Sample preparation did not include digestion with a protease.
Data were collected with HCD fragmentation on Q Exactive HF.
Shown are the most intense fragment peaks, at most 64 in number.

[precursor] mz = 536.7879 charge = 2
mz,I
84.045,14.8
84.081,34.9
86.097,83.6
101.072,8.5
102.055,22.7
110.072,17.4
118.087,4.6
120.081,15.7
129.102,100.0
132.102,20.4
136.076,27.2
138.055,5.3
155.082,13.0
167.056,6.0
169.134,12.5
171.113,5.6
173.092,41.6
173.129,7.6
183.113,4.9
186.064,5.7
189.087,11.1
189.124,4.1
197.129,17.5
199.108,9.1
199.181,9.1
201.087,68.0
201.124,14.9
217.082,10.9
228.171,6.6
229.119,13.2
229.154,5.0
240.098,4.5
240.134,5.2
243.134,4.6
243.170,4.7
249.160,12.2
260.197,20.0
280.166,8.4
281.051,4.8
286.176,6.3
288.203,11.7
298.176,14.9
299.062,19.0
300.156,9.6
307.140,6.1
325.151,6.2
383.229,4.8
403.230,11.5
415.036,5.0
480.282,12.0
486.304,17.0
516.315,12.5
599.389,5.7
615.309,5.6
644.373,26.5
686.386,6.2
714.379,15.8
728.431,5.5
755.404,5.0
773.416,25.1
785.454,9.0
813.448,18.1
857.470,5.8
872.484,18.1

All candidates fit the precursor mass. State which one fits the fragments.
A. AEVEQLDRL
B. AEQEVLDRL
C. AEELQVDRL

Option A.

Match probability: 99%
Fragment annotation: 84.045 = E-H2O immonium, 86.097 = L/I immonium, 101.072 = Q immonium, 102.055 = E immonium, 132.102 = y1, 173.092 = a2, 201.087 = b2, 288.203 = y2, 300.156 = b3, 403.230 = y3, 516.315 = y4, 644.373 = y5, 755.404 = y6-H2O, 773.416 = y6, 872.484 = y7
Probable co-eluting peptide: SEEELPTRL/2 at m/z 537.28, with 217.082 = b2, 486.304 = y4, 599.389 = y5, 728.431 = y6, 857.470 = y7